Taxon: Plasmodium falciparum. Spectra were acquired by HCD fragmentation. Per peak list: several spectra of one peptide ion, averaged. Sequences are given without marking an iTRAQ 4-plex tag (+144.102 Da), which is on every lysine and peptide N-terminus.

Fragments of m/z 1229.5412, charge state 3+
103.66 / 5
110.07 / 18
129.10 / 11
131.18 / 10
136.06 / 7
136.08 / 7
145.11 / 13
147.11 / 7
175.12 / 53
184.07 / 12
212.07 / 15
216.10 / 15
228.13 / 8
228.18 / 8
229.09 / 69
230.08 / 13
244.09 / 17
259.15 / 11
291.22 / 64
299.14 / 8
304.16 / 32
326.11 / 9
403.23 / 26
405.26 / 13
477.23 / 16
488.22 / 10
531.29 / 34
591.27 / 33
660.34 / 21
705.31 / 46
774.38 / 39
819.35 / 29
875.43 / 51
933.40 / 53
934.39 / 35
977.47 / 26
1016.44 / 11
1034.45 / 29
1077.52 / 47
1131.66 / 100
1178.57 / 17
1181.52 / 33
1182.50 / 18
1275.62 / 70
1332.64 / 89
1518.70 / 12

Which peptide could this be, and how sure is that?
SMNNNNNTFGNNNVNNSSSGEGPTTTTNEQVER
Match probability: 0.99

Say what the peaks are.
{"175.12": "y1", "304.16": "y2", "403.23": "y3", "531.29": "y4", "660.34": "y5", "774.38": "y6", "875.43": "y7", "1077.52": "y9", "1178.57": "y10", "1275.62": "y11", "1332.64": "y12", "1518.70": "y14", "477.23": "b3", "591.27": "b4", "705.31": "b5", "819.35": "b6", "933.40": "b7", "1034.45": "b8", "1181.52": "b9", "1016.44": "b8-H2O", "216.10": "internal-NT", "228.13": "internal-QV", "229.09": "internal-NN", "244.09": "internal-NE", "145.11": "intact tag", "934.39": "b7 iso1"}

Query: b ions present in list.
b3, b4, b5, b6, b7, b8 and b9.

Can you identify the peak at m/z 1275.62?
Assignment for m/z 1275.62: y11, i.e. the last 11 residues (PTTTTNEQVER), charge 1+.

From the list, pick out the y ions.
y1, y2, y3, y4, y5, y6, y7, y9, y10, y11, y12 and y14.